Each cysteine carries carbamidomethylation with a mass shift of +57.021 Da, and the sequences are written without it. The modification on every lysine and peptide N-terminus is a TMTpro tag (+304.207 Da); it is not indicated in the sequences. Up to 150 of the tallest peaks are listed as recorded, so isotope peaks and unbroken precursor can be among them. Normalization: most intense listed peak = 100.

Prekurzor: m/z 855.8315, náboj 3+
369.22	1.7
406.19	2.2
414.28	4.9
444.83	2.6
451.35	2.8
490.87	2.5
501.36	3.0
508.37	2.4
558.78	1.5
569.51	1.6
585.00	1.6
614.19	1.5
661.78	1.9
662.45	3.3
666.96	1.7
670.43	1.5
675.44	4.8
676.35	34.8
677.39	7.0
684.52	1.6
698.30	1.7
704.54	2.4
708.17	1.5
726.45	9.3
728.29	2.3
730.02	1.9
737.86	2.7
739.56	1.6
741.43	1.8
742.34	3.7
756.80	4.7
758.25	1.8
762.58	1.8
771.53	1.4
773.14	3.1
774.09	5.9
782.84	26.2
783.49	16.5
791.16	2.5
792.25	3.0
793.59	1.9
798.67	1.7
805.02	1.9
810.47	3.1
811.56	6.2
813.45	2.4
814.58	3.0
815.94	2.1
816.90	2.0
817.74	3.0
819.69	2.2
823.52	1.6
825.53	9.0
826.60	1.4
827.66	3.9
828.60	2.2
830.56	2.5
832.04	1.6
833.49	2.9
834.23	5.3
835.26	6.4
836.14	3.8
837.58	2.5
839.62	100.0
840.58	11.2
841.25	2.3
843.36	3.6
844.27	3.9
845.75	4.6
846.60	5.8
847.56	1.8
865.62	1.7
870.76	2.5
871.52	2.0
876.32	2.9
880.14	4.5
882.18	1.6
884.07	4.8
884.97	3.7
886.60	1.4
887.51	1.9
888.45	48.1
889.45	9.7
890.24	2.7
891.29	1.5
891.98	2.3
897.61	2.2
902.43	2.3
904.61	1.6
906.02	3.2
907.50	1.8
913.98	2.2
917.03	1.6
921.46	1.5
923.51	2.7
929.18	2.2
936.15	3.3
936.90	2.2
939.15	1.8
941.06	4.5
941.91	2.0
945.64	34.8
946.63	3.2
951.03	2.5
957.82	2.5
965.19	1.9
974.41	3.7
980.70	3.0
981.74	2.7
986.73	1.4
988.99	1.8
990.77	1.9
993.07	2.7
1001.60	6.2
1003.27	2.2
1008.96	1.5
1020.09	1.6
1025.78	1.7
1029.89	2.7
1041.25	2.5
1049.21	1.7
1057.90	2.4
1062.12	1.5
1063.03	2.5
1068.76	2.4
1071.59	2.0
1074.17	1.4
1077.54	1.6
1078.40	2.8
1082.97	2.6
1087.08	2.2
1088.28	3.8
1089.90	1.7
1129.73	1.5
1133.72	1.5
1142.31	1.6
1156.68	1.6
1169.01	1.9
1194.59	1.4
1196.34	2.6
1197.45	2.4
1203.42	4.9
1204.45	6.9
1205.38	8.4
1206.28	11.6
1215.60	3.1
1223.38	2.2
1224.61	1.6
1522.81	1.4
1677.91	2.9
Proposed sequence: GWKPGSETIIPDPAGK - 99%
Modifications: only the fixed ones | Chemical formula: C99[13C]21H192N22[15N]6O32 | Calculated monoisotopic mass: 2564.4784 Da | Precursor error: -2.2 ppm | Matched intensity: 43% | Bond coverage: 8 of 15 | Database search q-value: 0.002 | Protein's organism: Homo sapiens | Observed mass: 2564.473 Da | Termini: one end was not made by the enzyme
What each peak is:
y1: 451.35
y2: 508.37
y4: 676.35
y6: 888.45
y7: 1001.60
y9: 1215.60
b3: 980.70
b8(2+): 726.45
b9(2+): 782.84
b10: 1677.91
b10(2+): 839.62
b12(2+): 945.64
y4 13C: 677.39
y6 13C: 889.45

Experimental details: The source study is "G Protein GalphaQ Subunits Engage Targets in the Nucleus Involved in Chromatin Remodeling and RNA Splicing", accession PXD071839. This sample is of Homo sapiens origin. Recorded for this sample: strain: HEK293A; material: cells; extract: streptavidin pulldown of biotinylated proteins; multiplexed conditions: Galphaq(Q209L)-TurboID, Galphaq(wild type)-TurboID, TurboID-CaaX control. The sample was digested using trypsin. MS2 spectra: CID, acquired on Orbitrap Fusion. MS2 resolution: low (0.5 m/z tolerance).